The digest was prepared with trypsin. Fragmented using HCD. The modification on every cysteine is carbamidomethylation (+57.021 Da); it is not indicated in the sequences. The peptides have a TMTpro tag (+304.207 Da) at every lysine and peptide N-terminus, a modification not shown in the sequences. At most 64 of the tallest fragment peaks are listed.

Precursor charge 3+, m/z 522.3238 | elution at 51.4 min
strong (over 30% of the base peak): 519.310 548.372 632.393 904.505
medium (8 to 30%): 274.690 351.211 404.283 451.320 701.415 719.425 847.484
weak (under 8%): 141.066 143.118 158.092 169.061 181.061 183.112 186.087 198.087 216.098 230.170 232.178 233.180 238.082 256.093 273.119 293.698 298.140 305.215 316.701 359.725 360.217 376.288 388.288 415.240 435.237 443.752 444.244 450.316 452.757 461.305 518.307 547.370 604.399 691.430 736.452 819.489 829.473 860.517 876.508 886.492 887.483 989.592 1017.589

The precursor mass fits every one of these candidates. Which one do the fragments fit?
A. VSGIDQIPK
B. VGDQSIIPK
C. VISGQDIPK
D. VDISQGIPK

D, namely VDISQGIPK.

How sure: very strong, 99%
Annotation: 548.372 (y2) | 519.310 (b2) | 904.505 (b6) | 632.393 (b3) | 451.320 (y1) | 274.690 (y2 2+) | 719.425 (b4) | 701.415 (b4-H2O) | 404.283 (b1) | 847.484 (b5) | 305.215 (tag ion) | 216.098 (internal SQ) | 186.087 (internal QG) | 273.119 (internal SQG) | 829.473 (b5-H2O) | 604.399 (a3) | 819.489 (a5) | 198.087 (internal SQ-H2O) | 376.288 (a1) | 158.092 (internal QG-CO) | 876.508 (a6) | 887.483 (b6-NH3) | 691.430 (a4) | 989.592 (a7) | 886.492 (b6-H2O) | 1017.589 (b7)